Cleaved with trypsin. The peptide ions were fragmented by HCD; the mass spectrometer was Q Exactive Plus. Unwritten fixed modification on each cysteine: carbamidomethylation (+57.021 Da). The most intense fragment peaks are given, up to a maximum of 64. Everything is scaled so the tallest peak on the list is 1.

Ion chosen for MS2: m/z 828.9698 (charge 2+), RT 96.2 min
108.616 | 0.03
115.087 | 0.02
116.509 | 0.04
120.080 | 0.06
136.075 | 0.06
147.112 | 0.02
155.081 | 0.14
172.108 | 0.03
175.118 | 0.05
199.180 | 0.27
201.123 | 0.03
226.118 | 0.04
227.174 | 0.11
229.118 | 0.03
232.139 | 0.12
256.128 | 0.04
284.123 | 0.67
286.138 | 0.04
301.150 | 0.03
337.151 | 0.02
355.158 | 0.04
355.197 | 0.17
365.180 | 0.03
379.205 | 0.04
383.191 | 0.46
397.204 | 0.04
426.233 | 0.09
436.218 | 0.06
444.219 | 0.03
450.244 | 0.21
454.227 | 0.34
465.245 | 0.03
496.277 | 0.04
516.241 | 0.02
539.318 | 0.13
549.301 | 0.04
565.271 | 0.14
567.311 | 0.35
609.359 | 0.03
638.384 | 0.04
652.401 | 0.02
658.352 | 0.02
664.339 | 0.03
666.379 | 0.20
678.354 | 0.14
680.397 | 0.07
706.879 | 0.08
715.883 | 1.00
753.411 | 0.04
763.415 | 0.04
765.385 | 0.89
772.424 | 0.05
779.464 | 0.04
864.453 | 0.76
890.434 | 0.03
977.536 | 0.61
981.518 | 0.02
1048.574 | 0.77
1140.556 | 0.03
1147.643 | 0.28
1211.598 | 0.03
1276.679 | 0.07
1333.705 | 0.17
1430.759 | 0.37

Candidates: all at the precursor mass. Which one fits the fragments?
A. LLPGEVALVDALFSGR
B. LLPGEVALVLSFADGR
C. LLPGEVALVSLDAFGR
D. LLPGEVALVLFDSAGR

C. Matched b and y ion counts: 15 for A, 16 for B, 19 for C and 15 for D.

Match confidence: confident
Peak assignments: Imm-F (120.080), internal PG (155.081), y1 (175.118), a2 (199.180), internal SL (201.123), b2 (227.174), internal EV (229.118), y2 (232.139), internal PGE (284.123), internal GEV (286.138), y3 (379.205), internal PGEV (383.191), internal LPGE (397.204), y4 (450.244), internal PGEVA (454.227), y5 (565.271), internal PGEVAL (567.311), b6 (609.359), a7 (652.401), y13-H2O++ (658.352), y6 (678.354), b7 (680.397), y14-H2O++ (706.879), y14++ (715.883), y15-H2O++ (763.415), y7 (765.385), y15++ (772.424), y8 (864.453), y9 (977.536), y10 (1048.574), y11 (1147.643), y12 (1276.679), y13 (1333.705), y14 (1430.759)